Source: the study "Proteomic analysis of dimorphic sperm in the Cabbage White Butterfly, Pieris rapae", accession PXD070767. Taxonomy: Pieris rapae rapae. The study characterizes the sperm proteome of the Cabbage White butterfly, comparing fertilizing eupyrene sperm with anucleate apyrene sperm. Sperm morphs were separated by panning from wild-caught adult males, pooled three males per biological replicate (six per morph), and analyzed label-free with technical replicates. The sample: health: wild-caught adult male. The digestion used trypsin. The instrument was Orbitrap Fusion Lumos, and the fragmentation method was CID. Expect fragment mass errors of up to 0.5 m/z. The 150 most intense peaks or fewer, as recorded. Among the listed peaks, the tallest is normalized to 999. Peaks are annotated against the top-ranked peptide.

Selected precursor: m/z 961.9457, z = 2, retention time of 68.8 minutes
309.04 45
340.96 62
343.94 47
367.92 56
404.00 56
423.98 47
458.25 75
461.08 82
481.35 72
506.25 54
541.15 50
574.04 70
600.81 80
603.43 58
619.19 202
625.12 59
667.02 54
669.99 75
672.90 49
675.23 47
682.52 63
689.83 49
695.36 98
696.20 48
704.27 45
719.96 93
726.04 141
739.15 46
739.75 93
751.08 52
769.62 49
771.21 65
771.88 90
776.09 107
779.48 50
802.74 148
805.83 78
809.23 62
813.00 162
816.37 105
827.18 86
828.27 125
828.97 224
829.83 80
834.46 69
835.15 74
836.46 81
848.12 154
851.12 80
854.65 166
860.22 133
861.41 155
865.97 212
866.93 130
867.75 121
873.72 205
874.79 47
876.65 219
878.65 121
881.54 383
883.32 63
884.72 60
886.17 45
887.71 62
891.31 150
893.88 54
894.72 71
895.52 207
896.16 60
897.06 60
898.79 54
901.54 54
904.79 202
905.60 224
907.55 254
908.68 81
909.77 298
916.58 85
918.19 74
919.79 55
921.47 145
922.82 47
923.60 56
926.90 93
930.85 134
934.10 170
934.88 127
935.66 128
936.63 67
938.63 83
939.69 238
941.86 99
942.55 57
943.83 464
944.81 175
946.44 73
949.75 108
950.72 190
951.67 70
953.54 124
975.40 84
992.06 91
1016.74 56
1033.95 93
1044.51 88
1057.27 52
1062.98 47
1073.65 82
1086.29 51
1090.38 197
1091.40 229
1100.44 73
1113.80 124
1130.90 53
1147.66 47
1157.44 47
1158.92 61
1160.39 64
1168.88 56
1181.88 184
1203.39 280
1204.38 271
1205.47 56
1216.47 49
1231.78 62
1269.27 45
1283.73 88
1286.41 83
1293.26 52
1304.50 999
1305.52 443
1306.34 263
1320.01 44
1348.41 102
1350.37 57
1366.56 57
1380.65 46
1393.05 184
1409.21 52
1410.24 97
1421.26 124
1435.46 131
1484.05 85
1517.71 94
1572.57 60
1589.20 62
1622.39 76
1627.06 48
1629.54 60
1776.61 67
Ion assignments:
458.25  y4
860.22  y8
975.40  y9
1090.38  y10
1203.39  y11
1304.50  y12
1517.71  y14
905.60  y16++
619.19  b5
1776.61  b16
1286.41  y12-H2O
1629.54  y15-NH3
816.37  b7-NH3
1160.39  b10-H2O
1305.52  y12 isotope
Peptide matches:
1. LYENVTLDDDDDGPTLK [0.99]
PTMs: none | Calculated mass: 1921.8793 Da | Precursor error: -1.3 ppm | Cleavages seen: 9 of 16 | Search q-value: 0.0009 | Measured neutral mass: 1921.877 Da